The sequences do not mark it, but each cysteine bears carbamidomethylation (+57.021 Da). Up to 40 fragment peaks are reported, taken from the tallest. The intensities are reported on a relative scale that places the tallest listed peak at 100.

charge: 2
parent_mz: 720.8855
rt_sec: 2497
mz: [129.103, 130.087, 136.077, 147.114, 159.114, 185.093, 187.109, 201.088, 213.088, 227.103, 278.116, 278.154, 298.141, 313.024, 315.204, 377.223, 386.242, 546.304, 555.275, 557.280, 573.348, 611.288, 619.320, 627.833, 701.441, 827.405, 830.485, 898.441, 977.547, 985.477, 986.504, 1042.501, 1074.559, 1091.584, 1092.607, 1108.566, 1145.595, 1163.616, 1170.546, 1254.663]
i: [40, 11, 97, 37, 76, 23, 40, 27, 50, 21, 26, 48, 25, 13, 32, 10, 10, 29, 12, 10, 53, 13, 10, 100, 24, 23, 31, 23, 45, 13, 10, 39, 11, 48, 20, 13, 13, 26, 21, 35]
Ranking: {"SVYNFEKPVVMK": "99%"}
Elemental formula: C67H105N15O18S
Matched intensity: 64%
Backbone bonds with an ion: 9 of 11
Organism: Homo sapiens
Neutral mass: 1439.756 Da
Fragment annotation:
ion	m/z
y(1)-H2O+	129.103
y(1)-NH3+	130.087
Y immonium	136.077
y(1)+	147.114
a(2)+	159.114
b(2)+	187.109
int YN	278.116
y(2)+	278.154
y(3)+	377.223
y(9)++	546.304
y(5)+	573.348
b(5)+	611.288
y(10)-NH3++	619.320
y(10)++	627.833
y(6)+	701.441
y(7)+	830.485
y(8)+	977.547
y(9)-NH3+	1074.559
b(10)-H2O+	1145.595
b(10)+	1163.616
y(10)+	1254.663

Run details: The sample was sourced from Homo sapiens. Fragmentation used: HCD.